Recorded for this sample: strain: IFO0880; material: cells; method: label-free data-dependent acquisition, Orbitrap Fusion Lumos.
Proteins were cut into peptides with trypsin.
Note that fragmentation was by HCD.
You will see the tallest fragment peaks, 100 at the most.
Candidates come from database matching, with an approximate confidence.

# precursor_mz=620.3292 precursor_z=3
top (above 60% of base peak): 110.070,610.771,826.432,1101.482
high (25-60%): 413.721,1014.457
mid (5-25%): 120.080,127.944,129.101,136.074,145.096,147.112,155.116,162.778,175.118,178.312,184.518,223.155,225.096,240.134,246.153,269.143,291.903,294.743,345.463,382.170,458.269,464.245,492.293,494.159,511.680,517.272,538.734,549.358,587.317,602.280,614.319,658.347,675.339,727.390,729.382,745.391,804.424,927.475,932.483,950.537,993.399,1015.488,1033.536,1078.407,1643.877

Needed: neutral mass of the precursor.
First m/z − 1.00728, then × 3: 1857.966 Da.

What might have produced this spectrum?
LHQLPSGAQTPAAEVPSR - 99%

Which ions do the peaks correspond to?
immonium H	110.070
y8	826.432
y8^2	413.721
y6	658.347
y14-H2O^2	675.339
b10	1033.536
precursor-H2O^3	614.319
y7	729.382
b9	932.483
b8	804.424
b10^2	517.272
y5	587.317
y9^2	464.245
y1	175.118
y4	458.269
y9	927.475
b4	492.293
int(PAA)	240.134
a2	223.155

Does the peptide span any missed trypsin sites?
The peptide contains none.

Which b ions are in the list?
b4, b8, b9 and b10.

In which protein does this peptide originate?
Glycerol-3-phosphate dehydrogenase [NAD(+)] (FGENESH: predicted gene_6.87, A0A0K3CC60, Rhodotorula toruloides), residues 17 to 34; the same sequence is also encoded elsewhere (other genes: 2).

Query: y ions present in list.
y1, y4, y5, y6, y7, y8 and y9.